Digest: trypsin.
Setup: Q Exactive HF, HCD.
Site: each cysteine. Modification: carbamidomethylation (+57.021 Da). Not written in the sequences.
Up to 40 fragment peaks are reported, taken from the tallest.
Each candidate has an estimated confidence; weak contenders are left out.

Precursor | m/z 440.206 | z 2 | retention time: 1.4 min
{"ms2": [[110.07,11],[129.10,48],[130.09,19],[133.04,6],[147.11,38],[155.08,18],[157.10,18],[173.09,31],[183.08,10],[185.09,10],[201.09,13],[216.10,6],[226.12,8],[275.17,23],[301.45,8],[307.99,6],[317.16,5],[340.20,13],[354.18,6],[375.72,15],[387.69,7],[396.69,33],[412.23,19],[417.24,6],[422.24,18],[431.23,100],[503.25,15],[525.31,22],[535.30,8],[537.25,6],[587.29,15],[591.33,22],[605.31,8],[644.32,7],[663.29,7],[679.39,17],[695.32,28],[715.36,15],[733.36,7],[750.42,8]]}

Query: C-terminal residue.
K (lysine).

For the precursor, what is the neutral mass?
Applying (m/z − 1.00728) × 2 yields 878.397 Da.

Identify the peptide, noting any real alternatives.
1. SPGTSDSTK | 0.99

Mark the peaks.
- 129.10: y1-H2O+
- 130.09: y1-NH3+
- 147.11: y1+
- 157.10: a2+
- 185.09: b2+
- 387.69: y8-H2O++
- 396.69: y8++
- 537.25: y5+
- 695.32: y7+

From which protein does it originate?
Plexin-B2a isoform X1 (plxnb2a.1, A0AC58J7C8), residues 238 to 246.

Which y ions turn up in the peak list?
y1, y5, y7 and y8.

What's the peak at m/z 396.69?
That peak, m/z 396.69, is y8++: the last 8 residues (PGTSDSTK), charge 2+.